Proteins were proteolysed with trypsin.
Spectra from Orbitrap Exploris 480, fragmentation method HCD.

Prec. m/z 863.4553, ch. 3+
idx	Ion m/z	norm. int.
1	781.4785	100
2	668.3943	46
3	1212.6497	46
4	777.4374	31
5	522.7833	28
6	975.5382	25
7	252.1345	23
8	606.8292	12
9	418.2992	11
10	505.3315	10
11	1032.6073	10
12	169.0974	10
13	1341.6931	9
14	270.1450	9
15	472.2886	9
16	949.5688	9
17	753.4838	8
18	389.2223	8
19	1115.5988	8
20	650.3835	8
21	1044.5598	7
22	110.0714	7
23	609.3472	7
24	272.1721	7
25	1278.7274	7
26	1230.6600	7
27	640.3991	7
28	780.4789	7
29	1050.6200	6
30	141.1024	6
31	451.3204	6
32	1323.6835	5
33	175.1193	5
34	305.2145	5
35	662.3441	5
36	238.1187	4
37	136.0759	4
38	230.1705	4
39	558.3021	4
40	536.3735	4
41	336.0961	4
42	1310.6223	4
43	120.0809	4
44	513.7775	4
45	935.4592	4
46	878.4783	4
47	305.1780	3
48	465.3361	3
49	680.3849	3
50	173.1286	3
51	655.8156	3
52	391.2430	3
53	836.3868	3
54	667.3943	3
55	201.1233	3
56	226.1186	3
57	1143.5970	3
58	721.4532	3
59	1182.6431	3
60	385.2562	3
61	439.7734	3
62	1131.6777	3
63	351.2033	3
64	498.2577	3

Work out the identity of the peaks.
781.4785 → b4
668.3943 → b3
1212.6497 → y12-H3PO4
777.4374 → y7
522.7833 → y10-H3PO4^2+
975.5382 → y9
252.1345 → PAT-H2O internal
606.8292 → y12-H3PO4^2+
418.2992 → b1
505.3315 → b2
1032.6073 → b7-H2O
169.0974 → PA internal
1341.6931 → y13-H3PO4
270.1450 → PAT internal
472.2886 → y4
949.5688 → b6
753.4838 → a4
389.2223 → y7^2+
1115.5988 → y11-H3PO4
650.3835 → b3-H2O
1044.5598 → y10-H3PO4
110.0714 → Imm-H
609.3472 → y5
272.1721 → y2
1278.7274 → b9
640.3991 → a3
1050.6200 → b7
141.1024 → PA-CO internal
175.1193 → y1
305.2145 → whole tag
136.0759 → Imm-Y
558.3021 → y11-H3PO4^2+
336.0961 → PAS[Phospho] internal
1310.6223 → y12
878.4783 → y8
305.1780 → y5^2+
680.3849 → y6
173.1286 → TV-CO internal
655.8156 → y12^2+
201.1233 → TV internal
385.2562 → y3
1131.6777 → b8-H2O
498.2577 → PATVE internal

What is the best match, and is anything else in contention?
[TMTpro]-LSYLPATVEPAS[Phospho]PTPAHSLPR
ID confidence: 0.99
Could also be: -